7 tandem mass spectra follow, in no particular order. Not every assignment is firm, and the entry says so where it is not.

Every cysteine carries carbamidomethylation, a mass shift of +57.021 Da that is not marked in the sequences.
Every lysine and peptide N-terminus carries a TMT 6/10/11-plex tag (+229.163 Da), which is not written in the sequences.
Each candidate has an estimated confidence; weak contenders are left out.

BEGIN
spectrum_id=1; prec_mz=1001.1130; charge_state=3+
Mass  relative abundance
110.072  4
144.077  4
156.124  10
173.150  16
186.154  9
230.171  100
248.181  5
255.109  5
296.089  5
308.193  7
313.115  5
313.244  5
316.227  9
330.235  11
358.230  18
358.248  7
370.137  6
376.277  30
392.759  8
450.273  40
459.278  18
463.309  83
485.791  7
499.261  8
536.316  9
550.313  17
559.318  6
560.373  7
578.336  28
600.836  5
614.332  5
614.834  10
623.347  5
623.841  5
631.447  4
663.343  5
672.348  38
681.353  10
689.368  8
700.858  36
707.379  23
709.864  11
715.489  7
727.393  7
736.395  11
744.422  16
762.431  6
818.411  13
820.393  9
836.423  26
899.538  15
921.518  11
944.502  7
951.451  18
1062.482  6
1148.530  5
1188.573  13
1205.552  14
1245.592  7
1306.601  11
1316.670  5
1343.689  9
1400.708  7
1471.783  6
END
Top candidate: QKS(+79.97)DAEEDGVTGS(+79.97)QDEEDSK - 0.95
Chemical formula: C107[13C]12H194N27[15N]3O55P2 | Theoretical neutral mass: 3000.3095 Da | Source protein: Calnexin (Canx, P35564) | Position in protein: 551-570 | Species: Mus musculus
Fragment assignments: y1 = 376.277, y2 = 463.309, y3 = 578.336, y4 = 707.379, y5 = 836.423, y6 = 951.451, b1 = 358.230, b2 = 715.489, b2²⁺ = 358.248, b4²⁺ = 499.261, y4-H2O = 689.368, y5-H2O = 818.411, y7-NH3 = 1062.482, y8-H3PO4 = 1148.530, y9-H3PO4 = 1205.552, y10-H3PO4 = 1306.601, b3-H3PO4²⁺ = 392.759, b4-H3PO4 = 899.538, b4-H3PO4²⁺ = 450.273, b5-H3PO4²⁺ = 485.791, b6-H3PO4²⁺ = 550.313, b7-H3PO4²⁺ = 614.834, b8-H3PO4 = 1343.689, b8-H3PO4²⁺ = 672.348, b9-H3PO4 = 1400.708, b9-H3PO4²⁺ = 700.858, a1 = 330.235, intact tag = 230.171

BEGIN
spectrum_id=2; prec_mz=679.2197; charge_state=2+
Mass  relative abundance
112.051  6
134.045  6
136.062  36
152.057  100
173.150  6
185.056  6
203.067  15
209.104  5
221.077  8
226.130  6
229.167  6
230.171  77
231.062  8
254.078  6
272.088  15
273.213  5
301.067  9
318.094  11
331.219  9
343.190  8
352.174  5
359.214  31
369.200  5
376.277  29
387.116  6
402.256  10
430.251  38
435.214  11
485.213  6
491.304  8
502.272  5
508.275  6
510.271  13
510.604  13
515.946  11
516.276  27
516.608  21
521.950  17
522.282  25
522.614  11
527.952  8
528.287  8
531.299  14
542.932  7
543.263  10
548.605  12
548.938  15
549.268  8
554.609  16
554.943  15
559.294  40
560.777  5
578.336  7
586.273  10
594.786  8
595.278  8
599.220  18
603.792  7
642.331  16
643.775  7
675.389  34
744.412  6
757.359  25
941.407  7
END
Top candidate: EAET(+79.97)DSDS(+79.97)D - 0.45; EAETDS(+79.97)DS(+79.97)D - 0.35; EAET(+79.97)DS(+79.97)DSD - 0.15
Localization is not certain.
Source protein: U5 small nuclear ribonucleoprotein 200 kDa helicase (Snrnp200, Q6P4T2) | Position in protein: 2128-2136 | Species: Mus musculus
Fragment assignments for the first candidate: y1 = 134.045, b1 = 359.214, b2 = 430.251, b3 = 559.294, y2-H3PO4 = 203.067, y3-H3PO4 = 318.094, b4-H3PO4 = 642.331, b5-H3PO4 = 757.359, a1 = 331.219, a2 = 402.256, a3 = 531.299, intact tag = 230.171

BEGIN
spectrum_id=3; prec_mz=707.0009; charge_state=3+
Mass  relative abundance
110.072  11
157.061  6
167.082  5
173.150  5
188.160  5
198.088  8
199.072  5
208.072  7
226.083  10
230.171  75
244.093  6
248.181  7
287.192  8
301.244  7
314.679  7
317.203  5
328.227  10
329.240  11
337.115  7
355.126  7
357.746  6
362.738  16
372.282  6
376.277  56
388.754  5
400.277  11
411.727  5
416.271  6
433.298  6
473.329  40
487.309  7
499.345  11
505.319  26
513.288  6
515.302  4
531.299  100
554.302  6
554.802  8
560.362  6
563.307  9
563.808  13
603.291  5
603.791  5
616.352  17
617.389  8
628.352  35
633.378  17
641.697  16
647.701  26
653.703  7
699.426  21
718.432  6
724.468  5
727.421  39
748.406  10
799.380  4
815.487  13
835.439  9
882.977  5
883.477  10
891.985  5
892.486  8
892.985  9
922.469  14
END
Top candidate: VSDPVSS(+79.97)SESSDQEK - 0.50; VSDPVSSS(+79.97)ESSDQEK - 0.25; VSDPVS(+79.97)SSESSDQEK - 0.20
Localization is not certain.
Source protein: Treacle protein (Tcof1, O08784) | Position in protein: 78-92 | Species: Mus musculus
Fragment assignments for the first candidate: y1 = 376.277, y2 = 505.319, y3 = 633.378, y4 = 748.406, y5 = 835.439, y6 = 922.469, b1 = 329.240, b2 = 416.271, b3 = 531.299, b4 = 628.352, b5 = 727.421, y2-H2O = 487.309, y3-NH3 = 616.352, b3-H2O = 513.288, b7-H3PO4 = 883.477, a1 = 301.244, a5 = 699.426, int(DQ) = 244.093, intact tag = 230.171

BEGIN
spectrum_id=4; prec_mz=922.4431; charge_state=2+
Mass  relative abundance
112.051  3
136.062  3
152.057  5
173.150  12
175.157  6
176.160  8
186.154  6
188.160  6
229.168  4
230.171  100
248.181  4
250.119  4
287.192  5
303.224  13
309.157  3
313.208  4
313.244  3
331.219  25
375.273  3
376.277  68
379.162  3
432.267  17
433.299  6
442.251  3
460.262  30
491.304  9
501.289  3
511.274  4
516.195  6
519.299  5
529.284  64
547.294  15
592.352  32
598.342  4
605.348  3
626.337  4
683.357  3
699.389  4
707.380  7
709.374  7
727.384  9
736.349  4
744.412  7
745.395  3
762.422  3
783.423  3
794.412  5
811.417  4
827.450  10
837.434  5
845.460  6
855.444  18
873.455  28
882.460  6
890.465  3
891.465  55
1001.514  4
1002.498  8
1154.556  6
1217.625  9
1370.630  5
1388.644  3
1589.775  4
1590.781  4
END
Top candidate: TES(+79.97)PTQPSDTDK - 0.90; TESPT(+79.97)QPSDTDK - 0.05
Localization is not certain.
Chemical formula: C68[13C]8H125N16[15N]2O32P | Theoretical neutral mass: 1842.8654 Da | Source protein: U3 small nucleolar RNA-associated protein 15 homolog (Utp15, Q8C7V3) | Position in protein: 515-526 | Species: Mus musculus
Fragment assignments for the first candidate: y1 = 376.277, y2 = 491.304, y3 = 592.352, y4 = 707.380, y5 = 794.412, y6 = 891.465, y9 = 1217.625, b1 = 331.219, b2 = 460.262, y7-H2O = 1001.514, y7-NH3 = 1002.498, b2-H2O = 442.251, b3-H3PO4 = 529.284, b4-H3PO4 = 626.337, b5-H3PO4 = 727.384, b6-H3PO4 = 855.444, b9-H3PO4 = 1154.556, b11-H3PO4 = 1370.630, a1 = 303.224, a2 = 432.267, p-H3PO4²⁺ = 873.455, int(PSDTD) = 516.195, intact tag = 230.171

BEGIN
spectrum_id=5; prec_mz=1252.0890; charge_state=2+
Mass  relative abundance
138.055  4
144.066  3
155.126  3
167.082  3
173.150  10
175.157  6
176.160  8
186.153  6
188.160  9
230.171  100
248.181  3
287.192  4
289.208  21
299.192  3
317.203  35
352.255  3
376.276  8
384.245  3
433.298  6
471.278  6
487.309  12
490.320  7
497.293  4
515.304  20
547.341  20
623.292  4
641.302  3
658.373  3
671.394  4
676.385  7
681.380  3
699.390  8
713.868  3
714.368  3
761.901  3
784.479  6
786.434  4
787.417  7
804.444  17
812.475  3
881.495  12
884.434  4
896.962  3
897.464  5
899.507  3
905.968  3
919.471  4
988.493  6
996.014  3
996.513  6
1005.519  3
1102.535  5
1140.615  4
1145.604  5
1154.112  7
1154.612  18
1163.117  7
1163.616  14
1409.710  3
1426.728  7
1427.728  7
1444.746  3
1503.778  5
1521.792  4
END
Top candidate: SPTPSLS(+79.97)PARNS(+79.97)DQEGGGK - 0.99
Chemical formula: C92[13C]8H167N27[15N]2O41P2 | Theoretical neutral mass: 2502.1559 Da | Source protein: Serine/arginine repetitive matrix protein 1 (Srrm1, Q52KI8) | Position in protein: 832-850 | Species: Mus musculus
Fragment assignments: y1 = 376.276, y2 = 433.298, y3 = 490.320, y4 = 547.341, y5 = 676.385, y6 = 804.444, y7 = 919.471, b1 = 317.203, b3 = 515.304, b5 = 699.390, b6 = 812.475, y5-H2O = 658.373, y6-H2O = 786.434, y6-NH3 = 787.417, y8-H3PO4 = 988.493, y9-H3PO4 = 1102.535, y12-H3PO4 = 1426.728, y12-H3PO4²⁺ = 713.868, b3-H2O = 497.293, b5-H2O = 681.380, b7-H3PO4 = 881.495, a1 = 289.208, a3 = 487.309, a5 = 671.394, a6 = 784.479, intact tag = 230.171, y12-H3PO4²⁺ 13C = 714.368, y12-H3PO4 13C = 1427.728

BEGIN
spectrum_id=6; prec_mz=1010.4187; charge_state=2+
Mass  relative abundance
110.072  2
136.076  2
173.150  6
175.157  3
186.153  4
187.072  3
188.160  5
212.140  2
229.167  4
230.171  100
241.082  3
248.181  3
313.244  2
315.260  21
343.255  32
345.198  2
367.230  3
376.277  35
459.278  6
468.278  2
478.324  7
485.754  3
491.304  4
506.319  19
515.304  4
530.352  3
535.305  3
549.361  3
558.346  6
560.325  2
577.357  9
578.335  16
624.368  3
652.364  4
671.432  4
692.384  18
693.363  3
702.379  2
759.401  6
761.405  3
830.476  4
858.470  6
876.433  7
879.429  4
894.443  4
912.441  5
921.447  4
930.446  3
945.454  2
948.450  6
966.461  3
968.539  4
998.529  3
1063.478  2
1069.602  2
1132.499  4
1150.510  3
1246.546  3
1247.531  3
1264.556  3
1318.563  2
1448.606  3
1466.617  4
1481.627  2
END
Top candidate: LYADS(+79.97)DS(+79.97)GEDSDK - 0.99
Chemical formula: C72[13C]8H126N16[15N]2O38P2 | Theoretical neutral mass: 2018.8165 Da | Source protein: Kinesin-like protein KIF1C (Kif1c, O35071) | Position in protein: 670-682 | Species: Mus musculus
Fragment assignments: y1 = 376.277, y2 = 491.304, y3 = 578.335, y4 = 693.363, y6 = 879.429, b1 = 343.255, b2 = 506.319, b3 = 577.357, b4 = 692.384, y3-H2O = 560.325, y7-H3PO4 = 948.450, y8-H3PO4 = 1063.478, b5-H3PO4 = 761.405, b6-H3PO4 = 876.433, a1 = 315.260, a2 = 478.324, a3 = 549.361, int(AD) = 187.072, imm(Y) = 136.076, intact tag = 230.171

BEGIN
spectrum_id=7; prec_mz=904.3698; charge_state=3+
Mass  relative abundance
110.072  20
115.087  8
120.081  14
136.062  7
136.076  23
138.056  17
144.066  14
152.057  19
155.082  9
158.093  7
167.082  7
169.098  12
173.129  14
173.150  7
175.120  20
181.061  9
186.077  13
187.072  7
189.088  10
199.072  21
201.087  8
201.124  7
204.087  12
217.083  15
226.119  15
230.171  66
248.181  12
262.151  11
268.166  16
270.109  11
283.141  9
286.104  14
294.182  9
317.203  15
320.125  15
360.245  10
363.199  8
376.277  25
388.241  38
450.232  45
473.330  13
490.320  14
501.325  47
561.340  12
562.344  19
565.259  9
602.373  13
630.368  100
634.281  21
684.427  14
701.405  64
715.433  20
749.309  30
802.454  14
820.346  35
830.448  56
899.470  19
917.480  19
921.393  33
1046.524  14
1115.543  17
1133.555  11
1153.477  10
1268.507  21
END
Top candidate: unidentified

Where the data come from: The sample originates from Mus musculus.